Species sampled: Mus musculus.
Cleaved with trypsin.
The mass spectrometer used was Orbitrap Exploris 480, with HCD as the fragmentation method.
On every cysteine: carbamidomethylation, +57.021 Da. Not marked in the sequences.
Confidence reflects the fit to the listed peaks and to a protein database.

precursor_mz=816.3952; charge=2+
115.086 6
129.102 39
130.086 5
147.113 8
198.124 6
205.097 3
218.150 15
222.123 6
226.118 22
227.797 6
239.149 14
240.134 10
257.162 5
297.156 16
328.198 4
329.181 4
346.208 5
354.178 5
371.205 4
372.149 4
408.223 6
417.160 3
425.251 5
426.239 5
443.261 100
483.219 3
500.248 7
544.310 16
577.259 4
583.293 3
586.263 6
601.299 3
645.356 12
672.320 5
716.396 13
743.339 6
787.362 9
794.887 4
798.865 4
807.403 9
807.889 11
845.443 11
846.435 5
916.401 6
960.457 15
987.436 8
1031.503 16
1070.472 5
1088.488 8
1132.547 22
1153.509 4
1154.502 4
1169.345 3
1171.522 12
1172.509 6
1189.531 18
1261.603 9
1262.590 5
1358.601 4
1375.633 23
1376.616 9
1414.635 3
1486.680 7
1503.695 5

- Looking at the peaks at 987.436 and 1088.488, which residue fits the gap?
  Delta = 101.052; match: threonine (T) (residue mass 101.048).

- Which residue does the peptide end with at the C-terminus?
  Lysine, written K.

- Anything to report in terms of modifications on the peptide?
  No modification to report.

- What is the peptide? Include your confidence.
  {"KQNETADEATTPQAK": "99%"}

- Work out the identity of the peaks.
  443.261 y4, 129.102 y1-H2O, 1375.633 y13, 1132.547 y11, 226.118 PQ internal, 1189.531 b11, 544.310 y5, 1031.503 y10, 297.156 PQA internal, 218.150 y2, 960.457 y9, 239.149 b2-H2O, 716.396 y7, 645.356 y6, 1171.522 b11-H2O, 807.889 prec-NH3^2, 845.443 y8, 240.134 b2-NH3, 1261.603 y12, 787.362 b7, 807.403 prec-H2O^2, 147.113 y1, 1088.488 b10, 987.436 b9, 1486.680 y14-NH3, 500.248 b4, 743.339 b14^2, 1172.509 b11-NH3, 916.401 b8, 198.124 PQ-CO internal, 586.263 b11-H2O^2, 257.162 b2, 1070.472 b10-H2O, 354.178 b3-NH3, 130.086 y1-NH3, 426.239 y4-NH3, 425.251 y4-H2O, 1503.695 y14, 346.208 y3, 371.205 b3, 1358.601 y13-NH3, 372.149 QNE internal, 328.198 y3-H2O, 329.181 y3-NH3, 1414.635 b13, 601.299 b5, 483.219 b4-NH3, 417.160 ETAD internal

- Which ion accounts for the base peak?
  The ion at m/z 443.261 is y4, corresponding to the last 4 residues (PQAK), charge 1+.

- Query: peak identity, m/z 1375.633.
  m/z: 1375.633 | Ion: y13 | Description: the last 13 residues (NETADEATTPQAK), charge 1+